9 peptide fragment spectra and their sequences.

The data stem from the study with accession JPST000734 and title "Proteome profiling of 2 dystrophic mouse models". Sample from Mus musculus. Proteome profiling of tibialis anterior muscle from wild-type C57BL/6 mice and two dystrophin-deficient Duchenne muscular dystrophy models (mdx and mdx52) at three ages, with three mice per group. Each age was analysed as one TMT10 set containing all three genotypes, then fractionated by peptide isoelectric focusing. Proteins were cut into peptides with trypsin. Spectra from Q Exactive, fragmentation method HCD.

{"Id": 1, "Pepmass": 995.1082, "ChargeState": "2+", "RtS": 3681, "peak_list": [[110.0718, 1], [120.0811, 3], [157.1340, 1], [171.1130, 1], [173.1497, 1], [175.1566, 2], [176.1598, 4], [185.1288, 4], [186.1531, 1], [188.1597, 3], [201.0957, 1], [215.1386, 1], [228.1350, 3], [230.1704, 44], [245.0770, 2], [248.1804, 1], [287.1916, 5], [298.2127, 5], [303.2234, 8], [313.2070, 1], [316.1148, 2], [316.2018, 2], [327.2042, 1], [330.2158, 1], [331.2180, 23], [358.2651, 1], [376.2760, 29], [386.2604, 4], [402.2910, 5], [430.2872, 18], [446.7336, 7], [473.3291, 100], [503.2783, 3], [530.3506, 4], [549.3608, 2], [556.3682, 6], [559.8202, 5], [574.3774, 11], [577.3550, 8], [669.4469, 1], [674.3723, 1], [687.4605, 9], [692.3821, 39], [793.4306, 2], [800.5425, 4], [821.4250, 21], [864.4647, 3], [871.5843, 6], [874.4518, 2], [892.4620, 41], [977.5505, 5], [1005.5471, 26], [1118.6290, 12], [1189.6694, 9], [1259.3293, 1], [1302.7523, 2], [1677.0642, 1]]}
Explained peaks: 473.33 is y2, 230.17 is whole tag, 892.46 is b6, 692.38 is b4, 376.28 is y1, 1005.55 is b7, 331.22 is b1, 821.43 is b5, 430.29 is b2, 1118.63 is b8, 574.38 is y3, 687.46 is y4, 1189.67 is b9, 303.22 is a1, 577.36 is b3, 556.37 is y3-H2O, 871.58 is y6, 977.55 is a7, 402.29 is a2, 298.21 is internal AII, 185.13 is internal AI, 800.54 is y5, 864.46 is a6, 120.08 is Imm-F, 793.43 is a5, 245.08 is internal DE, 316.11 is internal DEA, 549.36 is a3, 1302.75 is b10, 874.45 is b6-H2O, 215.14 is internal LT, 669.45 is y4-H2O, 157.13 is internal AI-CO, 358.27 is y1-H2O, 674.37 is b4-H2O
Candidate: [TMT6plex]-TVFDEAIIAILTPK[TMT6plex] (99%)
Modifications: a TMT 6/10/11-plex tag on the N-terminus and a TMT 6/10/11-plex tag on K14; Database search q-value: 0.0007; Protein match: Rho-related GTP-binding protein RhoQ (Rhoq, Q8R527); Residues: 173-186

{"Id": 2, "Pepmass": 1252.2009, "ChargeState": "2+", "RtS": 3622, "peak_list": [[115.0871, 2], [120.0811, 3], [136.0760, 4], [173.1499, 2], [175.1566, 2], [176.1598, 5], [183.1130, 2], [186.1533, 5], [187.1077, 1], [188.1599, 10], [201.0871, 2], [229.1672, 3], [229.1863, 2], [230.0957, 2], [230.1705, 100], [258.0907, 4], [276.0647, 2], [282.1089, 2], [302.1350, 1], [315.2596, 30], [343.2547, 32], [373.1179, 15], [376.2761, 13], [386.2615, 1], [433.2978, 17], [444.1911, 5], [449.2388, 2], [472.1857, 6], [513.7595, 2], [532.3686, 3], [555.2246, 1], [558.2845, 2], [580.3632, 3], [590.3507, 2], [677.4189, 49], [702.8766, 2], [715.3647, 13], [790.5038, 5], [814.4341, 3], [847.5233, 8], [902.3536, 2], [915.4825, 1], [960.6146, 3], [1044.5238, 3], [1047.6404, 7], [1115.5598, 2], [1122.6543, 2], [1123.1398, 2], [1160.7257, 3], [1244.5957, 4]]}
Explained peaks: 230.17 is whole tag, 677.42 is y4, 343.25 is b1, 315.26 is a1, 433.30 is y2, 373.12 is internal PC[Carbamidomethyl]D, 715.36 is b4, 376.28 is y1, 847.52 is y6, 1047.64 is y8, 472.19 is internal PC[Carbamidomethyl]DV, 790.50 is y5, 1244.60 is b9, 258.09 is internal PC[Carbamidomethyl], 960.61 is y7, 814.43 is b5, 580.36 is y3, 1044.52 is b7, 120.08 is Imm-F, 1160.73 is y9, 230.10 is internal PC[Carbamidomethyl]-CO, 276.06 is internal C[Carbamidomethyl]D, 201.09 is internal EA, 1115.56 is b8, 915.48 is b6, 302.14 is internal TEA
Candidate: [TMT6plex]-IPC[Carbamidomethyl]DVTEAEVISLGLPFGK[TMT6plex] (99%)
Modifications: a TMT 6/10/11-plex tag on the N-terminus, carbamidomethylation on C3 and a TMT 6/10/11-plex tag on K19; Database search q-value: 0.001; Protein match: Polypyrimidine tract-binding protein 3 (Ptbp3, Q8BHD7); Residues: 37-55

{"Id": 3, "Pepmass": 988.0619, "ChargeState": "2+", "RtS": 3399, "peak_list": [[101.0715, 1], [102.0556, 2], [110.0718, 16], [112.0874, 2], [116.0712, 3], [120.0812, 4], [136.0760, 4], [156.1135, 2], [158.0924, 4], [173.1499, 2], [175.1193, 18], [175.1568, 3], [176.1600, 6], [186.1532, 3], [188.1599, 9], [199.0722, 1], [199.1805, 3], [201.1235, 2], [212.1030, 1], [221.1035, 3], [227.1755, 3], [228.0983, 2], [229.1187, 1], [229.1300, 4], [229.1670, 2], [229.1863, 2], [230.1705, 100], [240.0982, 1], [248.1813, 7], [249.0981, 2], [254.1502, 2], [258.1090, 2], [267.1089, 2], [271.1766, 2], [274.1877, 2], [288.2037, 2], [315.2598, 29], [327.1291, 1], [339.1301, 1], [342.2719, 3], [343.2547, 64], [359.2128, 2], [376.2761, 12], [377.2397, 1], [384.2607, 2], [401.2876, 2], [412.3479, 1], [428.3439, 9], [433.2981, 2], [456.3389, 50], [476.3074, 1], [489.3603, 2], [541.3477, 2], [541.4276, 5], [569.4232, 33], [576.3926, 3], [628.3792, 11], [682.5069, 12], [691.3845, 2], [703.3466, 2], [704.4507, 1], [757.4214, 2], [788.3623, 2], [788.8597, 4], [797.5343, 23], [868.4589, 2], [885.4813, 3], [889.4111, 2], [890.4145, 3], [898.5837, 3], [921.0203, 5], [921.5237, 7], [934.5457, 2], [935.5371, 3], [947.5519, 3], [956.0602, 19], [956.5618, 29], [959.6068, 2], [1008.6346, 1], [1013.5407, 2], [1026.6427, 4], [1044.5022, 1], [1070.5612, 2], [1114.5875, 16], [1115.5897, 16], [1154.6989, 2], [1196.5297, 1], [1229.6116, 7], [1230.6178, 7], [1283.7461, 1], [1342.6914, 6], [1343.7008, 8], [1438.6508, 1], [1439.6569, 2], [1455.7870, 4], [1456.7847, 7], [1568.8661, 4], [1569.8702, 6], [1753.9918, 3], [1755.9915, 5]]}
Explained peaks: 230.17 is whole tag, 343.25 is b1, 456.34 is b2, 569.42 is b3, 956.56 is precursor-CH4SO^2 13C, 315.26 is a1, 797.53 is b5, 956.06 is precursor-CH4SO^2, 175.12 is y1, 1114.59 is y10-CH4SO, 1115.59 is y10-CH4SO 13C, 682.51 is b4, 628.38 is y6-CH4SO, 428.34 is a2, 1343.70 is y12-CH4SO 13C, 1230.62 is y11-CH4SO 13C, 1456.78 is y13-CH4SO 13C, 1229.61 is y11-CH4SO, 1569.87 is y14-CH4SO 13C, 1342.69 is y12-CH4SO, 541.43 is a3, 1026.64 is b7, 1568.87 is y14-CH4SO, 1455.79 is y13-CH4SO, 158.09 is y1-NH3, 898.58 is b6, 885.48 is y8-CH4SO, 757.42 is y7-CH4SO, 1154.70 is b8, 288.20 is y2, 1013.54 is y9-CH4SO, 384.26 is y3-NH3, 541.35 is y5-CH4SO, 112.09 is Imm-R-NH3, 401.29 is y3, 271.18 is y2-NH3, 102.06 is Imm-E, 1283.75 is b9, 101.07 is Imm-Q, 1008.63 is b7-H2O
Candidate: [TMT6plex]-LLLLDTQQESGM[Oxidation]LLR (99%)
Modifications: a TMT 6/10/11-plex tag on the N-terminus and oxidation on M12; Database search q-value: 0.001; Protein match: Pre-rRNA-processing protein TSR1 homolog (Tsr1, Q5SWD9); Residues: 220-234

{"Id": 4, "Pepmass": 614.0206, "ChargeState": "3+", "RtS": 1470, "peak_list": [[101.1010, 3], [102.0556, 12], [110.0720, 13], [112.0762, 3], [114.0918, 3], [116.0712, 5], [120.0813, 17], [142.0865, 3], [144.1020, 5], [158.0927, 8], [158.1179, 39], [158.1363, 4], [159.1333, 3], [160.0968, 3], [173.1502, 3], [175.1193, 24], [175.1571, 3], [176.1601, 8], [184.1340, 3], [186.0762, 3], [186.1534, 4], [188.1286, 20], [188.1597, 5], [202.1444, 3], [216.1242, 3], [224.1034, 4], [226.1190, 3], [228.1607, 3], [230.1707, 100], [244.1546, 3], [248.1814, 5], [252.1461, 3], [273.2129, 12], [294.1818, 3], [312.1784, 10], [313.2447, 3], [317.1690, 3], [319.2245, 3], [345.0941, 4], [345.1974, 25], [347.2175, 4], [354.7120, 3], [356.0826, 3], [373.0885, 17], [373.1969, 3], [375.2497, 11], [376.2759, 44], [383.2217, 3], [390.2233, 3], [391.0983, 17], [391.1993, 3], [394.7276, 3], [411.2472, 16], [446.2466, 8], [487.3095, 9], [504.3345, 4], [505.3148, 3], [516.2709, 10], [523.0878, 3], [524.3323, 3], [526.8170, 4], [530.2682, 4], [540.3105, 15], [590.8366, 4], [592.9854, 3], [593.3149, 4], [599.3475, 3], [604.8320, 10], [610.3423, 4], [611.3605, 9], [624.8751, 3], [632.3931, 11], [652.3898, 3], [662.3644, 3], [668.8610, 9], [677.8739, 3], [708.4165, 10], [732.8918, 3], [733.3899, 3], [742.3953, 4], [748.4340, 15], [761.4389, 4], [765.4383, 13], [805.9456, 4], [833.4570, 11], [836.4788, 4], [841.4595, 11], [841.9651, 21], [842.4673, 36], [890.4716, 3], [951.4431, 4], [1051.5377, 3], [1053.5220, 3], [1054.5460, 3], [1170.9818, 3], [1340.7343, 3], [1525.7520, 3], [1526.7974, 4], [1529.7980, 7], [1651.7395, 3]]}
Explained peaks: 230.17 is whole tag, 376.28 is y1, 345.20 is b1, 120.08 is Imm-F, 540.31 is b5^2, 748.43 is y8^2, 102.06 is Imm-E, 632.39 is y3, 604.83 is b6^2, 487.31 is y2-NH3, 668.86 is b7^2, 446.25 is b2, 593.31 is b3, 504.33 is y2, 761.44 is y4, 733.39 is b8^2 13C, 244.15 is y2-NH3^2, 890.47 is y5, 732.89 is b8^2
Candidate: [TMT6plex]-DTFK[TMT6plex]EEQQK[TMT6plex] (99%)
Modifications: a TMT 6/10/11-plex tag on the N-terminus, a TMT 6/10/11-plex tag on K4 and a TMT 6/10/11-plex tag on K9; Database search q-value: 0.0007

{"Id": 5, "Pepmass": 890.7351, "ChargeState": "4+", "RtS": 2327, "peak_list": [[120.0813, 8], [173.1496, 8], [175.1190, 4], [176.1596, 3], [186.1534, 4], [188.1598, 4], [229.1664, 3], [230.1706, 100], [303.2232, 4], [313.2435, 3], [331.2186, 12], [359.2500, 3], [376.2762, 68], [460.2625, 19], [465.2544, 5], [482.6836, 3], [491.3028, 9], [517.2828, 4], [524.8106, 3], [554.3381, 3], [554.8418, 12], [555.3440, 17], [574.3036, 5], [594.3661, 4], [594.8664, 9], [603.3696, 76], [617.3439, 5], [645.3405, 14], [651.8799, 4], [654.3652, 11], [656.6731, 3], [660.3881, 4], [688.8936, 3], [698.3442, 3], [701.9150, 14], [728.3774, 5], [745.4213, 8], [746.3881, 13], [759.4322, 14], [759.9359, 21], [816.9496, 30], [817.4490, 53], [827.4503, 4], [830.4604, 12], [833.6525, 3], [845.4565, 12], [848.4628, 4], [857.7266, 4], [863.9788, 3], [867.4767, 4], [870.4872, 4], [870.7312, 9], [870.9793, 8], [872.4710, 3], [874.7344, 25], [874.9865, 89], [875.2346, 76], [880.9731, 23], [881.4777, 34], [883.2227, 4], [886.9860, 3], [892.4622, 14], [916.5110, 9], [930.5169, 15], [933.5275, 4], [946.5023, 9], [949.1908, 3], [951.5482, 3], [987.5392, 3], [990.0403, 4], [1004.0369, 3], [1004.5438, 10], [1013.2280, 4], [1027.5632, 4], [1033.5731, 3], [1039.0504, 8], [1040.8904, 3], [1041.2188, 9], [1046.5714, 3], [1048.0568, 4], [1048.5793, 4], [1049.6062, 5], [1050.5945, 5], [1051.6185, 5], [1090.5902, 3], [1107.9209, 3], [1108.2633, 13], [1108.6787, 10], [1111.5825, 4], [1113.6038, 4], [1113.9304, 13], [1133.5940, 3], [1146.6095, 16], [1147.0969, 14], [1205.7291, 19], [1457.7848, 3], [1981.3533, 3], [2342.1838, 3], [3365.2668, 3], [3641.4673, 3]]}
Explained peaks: 230.17 is whole tag, 874.99 is precursor-CH4SO^4 13C, 603.37 is y6^2, 875.23 is precursor-CH4SO^4 13C2, 376.28 is y1, 817.45 is b12^2 13C, 881.48 is b13^2 13C, 816.95 is b12^2, 874.73 is precursor-CH4SO^4, 880.97 is b13^2, 759.94 is b11^2 13C, 460.26 is b2, 1205.73 is y6, 930.52 is b14^2, 701.92 is b10^2, 645.34 is b5, 759.43 is b11^2, 746.39 is b6, 331.22 is b1, 554.84 is y5^2, 845.46 is b7, 830.46 is internal PPK[TMT6plex]YD, 654.37 is y3, 1108.68 is y5, 946.50 is b8, 491.30 is y2, 120.08 is Imm-F, 1039.05 is b16-NH3^2, 728.38 is b6-H2O, 617.34 is a5, 574.30 is b4, 651.88 is y7-NH3^2, 594.37 is y6-H2O^2, 660.39 is y7^2, 517.28 is b3, 1027.56 is b9-H2O, 827.45 is b7-H2O, 303.22 is a1, 1004.04 is b15^2, 872.47 is b13-NH3^2, 359.25 is y1-NH3
Candidate: [TMT6plex]-TEGGATVTVK[TMT6plex]DDQVFSM[Oxidation]NPPK[TMT6plex]YDK[TMT6plex] (99%)
Modifications: a TMT 6/10/11-plex tag on the N-terminus, a TMT 6/10/11-plex tag on K10, oxidation on M17, a TMT 6/10/11-plex tag on K21 and a TMT 6/10/11-plex tag on K24; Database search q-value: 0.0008; Protein match: Myosin-4 (Myh4, Q5SX39); Residues: 64-87

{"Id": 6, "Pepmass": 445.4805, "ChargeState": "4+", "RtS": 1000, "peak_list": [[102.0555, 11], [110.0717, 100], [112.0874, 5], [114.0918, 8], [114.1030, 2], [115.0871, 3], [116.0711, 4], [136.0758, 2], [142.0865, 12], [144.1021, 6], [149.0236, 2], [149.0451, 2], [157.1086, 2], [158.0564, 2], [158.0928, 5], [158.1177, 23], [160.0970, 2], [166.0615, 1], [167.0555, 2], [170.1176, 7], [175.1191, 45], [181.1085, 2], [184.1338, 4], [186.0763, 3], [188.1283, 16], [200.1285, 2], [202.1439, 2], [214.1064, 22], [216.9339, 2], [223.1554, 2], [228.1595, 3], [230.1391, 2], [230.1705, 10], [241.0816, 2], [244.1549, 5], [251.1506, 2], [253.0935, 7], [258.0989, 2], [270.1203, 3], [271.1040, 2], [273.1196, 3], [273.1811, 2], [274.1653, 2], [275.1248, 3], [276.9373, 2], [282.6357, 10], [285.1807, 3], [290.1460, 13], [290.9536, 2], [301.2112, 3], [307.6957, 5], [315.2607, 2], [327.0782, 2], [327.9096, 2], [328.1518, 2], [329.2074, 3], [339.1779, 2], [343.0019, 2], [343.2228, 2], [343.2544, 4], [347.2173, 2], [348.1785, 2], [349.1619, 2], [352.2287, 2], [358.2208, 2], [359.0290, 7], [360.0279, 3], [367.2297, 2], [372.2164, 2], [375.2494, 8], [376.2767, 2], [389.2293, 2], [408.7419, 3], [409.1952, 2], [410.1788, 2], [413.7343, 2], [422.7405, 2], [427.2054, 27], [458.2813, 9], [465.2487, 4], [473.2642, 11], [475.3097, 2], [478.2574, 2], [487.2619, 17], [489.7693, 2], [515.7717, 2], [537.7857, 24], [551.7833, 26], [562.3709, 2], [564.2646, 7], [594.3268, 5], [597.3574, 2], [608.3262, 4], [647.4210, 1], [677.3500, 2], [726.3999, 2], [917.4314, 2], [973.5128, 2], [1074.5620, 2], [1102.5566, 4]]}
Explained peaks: 110.07 is Imm-H, 175.12 is y1, 427.21 is y3, 551.78 is b7^2, 214.11 is y3^2, 487.26 is b6^2, 290.15 is y2, 102.06 is Imm-E, 230.17 is whole tag, 282.64 is y4^2, 458.28 is b2, 564.26 is y4, 253.09 is internal HD, 307.70 is b3^2, 112.09 is Imm-R-NH3, 158.09 is y1-NH3, 608.33 is b8^2, 1102.56 is b7, 343.25 is b1, 275.12 is internal HH, 273.12 is y2-NH3, 597.36 is b3-NH3, 251.15 is internal LH, 973.51 is b6, 372.22 is b4^2, 726.40 is b4-NH3, 1074.56 is a7, 422.74 is b5^2, 339.18 is y5^2, 409.20 is y3-H2O, 157.11 is y1-H2O, 410.18 is y3-NH3, 478.26 is b6-H2O^2, 315.26 is a1, 413.73 is b5-H2O^2, 917.43 is y7-H2O, 677.35 is y5, 223.16 is internal LH-CO
Candidate: [TMT6plex]-LDRETEELHHDR (99%)
Modifications: a TMT 6/10/11-plex tag on the N-terminus; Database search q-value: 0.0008; Protein match: Endothelial differentiation-related factor 1 (Edf1, Q9JMG1); Residues: 61-72

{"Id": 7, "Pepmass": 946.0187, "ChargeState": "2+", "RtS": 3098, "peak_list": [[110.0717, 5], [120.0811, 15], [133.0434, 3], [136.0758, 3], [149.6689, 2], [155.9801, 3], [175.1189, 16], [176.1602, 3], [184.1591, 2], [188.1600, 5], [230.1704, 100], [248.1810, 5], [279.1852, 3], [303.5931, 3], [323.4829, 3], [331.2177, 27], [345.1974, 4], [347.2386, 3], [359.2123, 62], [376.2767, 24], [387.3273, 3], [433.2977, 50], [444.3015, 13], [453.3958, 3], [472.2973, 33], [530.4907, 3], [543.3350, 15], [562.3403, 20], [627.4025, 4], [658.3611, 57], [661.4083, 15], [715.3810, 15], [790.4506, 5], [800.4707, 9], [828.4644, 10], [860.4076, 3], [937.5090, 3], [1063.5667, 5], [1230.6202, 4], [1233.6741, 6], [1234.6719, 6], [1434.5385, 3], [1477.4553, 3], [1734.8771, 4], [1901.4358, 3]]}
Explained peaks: 230.17 is whole tag, 359.21 is b1, 658.36 is b4, 433.30 is y2, 472.30 is b2, 331.22 is a1, 376.28 is y1, 562.34 is y3, 661.41 is y4, 715.38 is b5, 543.34 is b3, 444.30 is a2, 828.46 is b6, 800.47 is a6, 1234.67 is y9 13C, 1233.67 is y9, 1063.57 is y7, 790.45 is y5, 1230.62 is b9, 133.04 is Imm-C(cam), 937.51 is precursor-NH3^2
Candidate: [TMT6plex]-EIADGLC[Carbamidomethyl]LEVEGK[TMT6plex] (99%)
Modifications: a TMT 6/10/11-plex tag on the N-terminus, carbamidomethylation on C7 and a TMT 6/10/11-plex tag on K13; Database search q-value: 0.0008; Protein match: Translationally-controlled tumor protein (Tpt1, P63028); Residues: 22-34

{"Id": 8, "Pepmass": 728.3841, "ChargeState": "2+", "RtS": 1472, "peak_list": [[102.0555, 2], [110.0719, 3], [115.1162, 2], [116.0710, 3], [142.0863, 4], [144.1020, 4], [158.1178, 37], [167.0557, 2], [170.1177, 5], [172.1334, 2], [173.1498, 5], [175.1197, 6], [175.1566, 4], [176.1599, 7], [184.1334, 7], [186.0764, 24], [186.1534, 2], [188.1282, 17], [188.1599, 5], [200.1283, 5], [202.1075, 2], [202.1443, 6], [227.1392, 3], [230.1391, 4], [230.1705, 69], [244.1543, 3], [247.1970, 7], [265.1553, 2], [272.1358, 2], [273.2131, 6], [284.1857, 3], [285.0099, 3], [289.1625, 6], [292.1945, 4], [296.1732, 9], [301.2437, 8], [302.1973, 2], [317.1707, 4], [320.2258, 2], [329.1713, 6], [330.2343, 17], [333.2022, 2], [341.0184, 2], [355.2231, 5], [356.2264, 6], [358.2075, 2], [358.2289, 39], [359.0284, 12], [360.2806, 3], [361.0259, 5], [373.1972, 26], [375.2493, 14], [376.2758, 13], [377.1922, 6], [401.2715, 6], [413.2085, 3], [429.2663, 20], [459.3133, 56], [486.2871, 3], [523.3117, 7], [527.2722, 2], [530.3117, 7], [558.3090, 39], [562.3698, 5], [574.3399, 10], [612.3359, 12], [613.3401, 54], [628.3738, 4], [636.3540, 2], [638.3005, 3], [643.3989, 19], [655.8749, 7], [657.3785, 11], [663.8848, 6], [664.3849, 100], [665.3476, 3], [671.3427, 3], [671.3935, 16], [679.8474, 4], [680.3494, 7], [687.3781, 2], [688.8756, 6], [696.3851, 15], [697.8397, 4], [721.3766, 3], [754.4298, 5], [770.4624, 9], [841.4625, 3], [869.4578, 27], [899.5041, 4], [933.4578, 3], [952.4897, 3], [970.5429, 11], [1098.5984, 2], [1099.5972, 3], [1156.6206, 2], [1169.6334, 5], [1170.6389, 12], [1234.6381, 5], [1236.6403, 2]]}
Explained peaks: 230.17 is whole tag, 459.31 is y2-CH4SO, 558.31 is b3, 358.23 is b1, 869.46 is b6-CH4SO, 429.27 is b2, 643.40 is a4, 330.23 is a1, 671.39 is b4, 696.39 is precursor-CH4SO^2, 376.28 is y1, 574.34 is y3-CH4SO, 530.31 is a3, 523.31 is y2, 401.27 is a2, 754.43 is b5-CH4SO, 721.38 is y4-CH4SO, 933.46 is b6, 102.06 is Imm-E
Candidate: [TMT6plex]-QAEIM[Oxidation]DM[Oxidation]K[TMT6plex] (99%)
Modifications: a TMT 6/10/11-plex tag on the N-terminus, oxidation on M5, oxidation on M7 and a TMT 6/10/11-plex tag on K8; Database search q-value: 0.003; Protein match: Charged multivesicular body protein 2a (Chmp2a, Q9DB34); Residues: 132-139

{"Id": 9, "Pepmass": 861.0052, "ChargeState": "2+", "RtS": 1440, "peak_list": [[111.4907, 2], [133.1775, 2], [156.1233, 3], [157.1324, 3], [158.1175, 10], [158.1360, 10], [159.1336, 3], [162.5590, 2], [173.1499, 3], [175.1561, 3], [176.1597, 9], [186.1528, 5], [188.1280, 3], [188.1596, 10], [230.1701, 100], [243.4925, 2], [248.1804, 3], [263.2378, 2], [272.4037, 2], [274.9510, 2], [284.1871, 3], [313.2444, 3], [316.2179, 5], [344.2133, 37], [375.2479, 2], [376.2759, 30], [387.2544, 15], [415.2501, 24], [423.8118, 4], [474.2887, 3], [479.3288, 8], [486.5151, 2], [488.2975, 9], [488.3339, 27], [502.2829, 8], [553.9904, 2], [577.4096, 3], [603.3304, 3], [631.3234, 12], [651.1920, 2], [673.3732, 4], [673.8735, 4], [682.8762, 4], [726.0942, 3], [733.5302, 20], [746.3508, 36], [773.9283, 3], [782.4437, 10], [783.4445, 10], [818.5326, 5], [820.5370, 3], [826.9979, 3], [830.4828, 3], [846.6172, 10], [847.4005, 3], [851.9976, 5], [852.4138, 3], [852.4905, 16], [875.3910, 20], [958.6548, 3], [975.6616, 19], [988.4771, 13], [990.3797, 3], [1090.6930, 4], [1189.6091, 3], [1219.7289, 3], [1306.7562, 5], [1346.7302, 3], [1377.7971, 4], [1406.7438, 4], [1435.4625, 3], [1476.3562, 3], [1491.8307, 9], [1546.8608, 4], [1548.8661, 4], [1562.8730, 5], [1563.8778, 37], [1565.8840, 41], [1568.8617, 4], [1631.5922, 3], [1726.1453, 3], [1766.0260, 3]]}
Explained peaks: 230.17 is whole tag, 344.21 is b1, 746.35 is b5, 376.28 is y1, 488.33 is y4^2, 415.25 is b2, 875.39 is b6, 733.53 is y2, 975.66 is y4, 852.49 is precursor-NH3^2, 387.25 is a2, 988.48 is b7, 631.32 is b4, 846.62 is y3, 479.33 is y4-H2O^2, 502.28 is b3, 316.22 is a1, 852.00 is precursor-H2O^2, 1306.76 is y7, 673.87 is b8^2 13C, 1090.69 is y5, 1377.80 is y8, 673.37 is b8^2, 847.40 is a6, 474.29 is a3, 1219.73 is y6, 603.33 is a4
Candidate: [TMT6plex]-NASEDEIK[TMT6plex]K[TMT6plex] (99%)
Modifications: a TMT 6/10/11-plex tag on the N-terminus, a TMT 6/10/11-plex tag on K8 and a TMT 6/10/11-plex tag on K9; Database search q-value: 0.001; Protein match: DnaJ homolog subfamily C member 7 (Dnajc7, Q9QYI3); Residues: 391-399